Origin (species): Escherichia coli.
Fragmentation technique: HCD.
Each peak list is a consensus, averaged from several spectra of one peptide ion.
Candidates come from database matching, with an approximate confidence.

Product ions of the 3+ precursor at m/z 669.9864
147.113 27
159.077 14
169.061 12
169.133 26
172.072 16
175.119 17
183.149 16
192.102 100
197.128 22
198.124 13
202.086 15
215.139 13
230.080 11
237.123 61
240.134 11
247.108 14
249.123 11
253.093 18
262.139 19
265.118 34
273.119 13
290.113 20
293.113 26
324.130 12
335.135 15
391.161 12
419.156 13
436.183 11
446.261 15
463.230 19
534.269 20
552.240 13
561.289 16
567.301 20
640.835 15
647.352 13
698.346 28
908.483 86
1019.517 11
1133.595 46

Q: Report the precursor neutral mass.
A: The calculation (m/z − 1.00728) × 3 returns 2006.937 Da.

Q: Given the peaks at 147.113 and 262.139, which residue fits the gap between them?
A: A difference of 115.026 is observed; it matches aspartate (D), residue mass 115.027.

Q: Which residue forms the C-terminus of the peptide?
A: K, lysine.

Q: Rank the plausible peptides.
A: YTGNYEFPQPLHDALDK - high

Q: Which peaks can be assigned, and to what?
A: 147.11 y1, 159.08 internal-TG, 172.07 internal-GN, 237.12 a2, 247.11 b2-H2O, 253.09 internal-HD, 262.14 y2, 265.12 b2, 273.12 internal-TGN, 293.11 internal-YE, 324.13 internal-HDA, 335.14 internal-GNY, 419.16 b4-NH3, 436.18 b4, 446.26 y4, 463.23 internal-PLHD, 534.27 internal-PLHDA, 561.29 y5, 567.30 y10++, 640.84 y11++, 647.35 internal-PLHDAL, 698.35 y6, 908.48 y8, 1019.52 y9-NH3, 1133.60 y10

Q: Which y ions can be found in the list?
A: y1, y2, y4, y5, y6, y8, y10 and y11.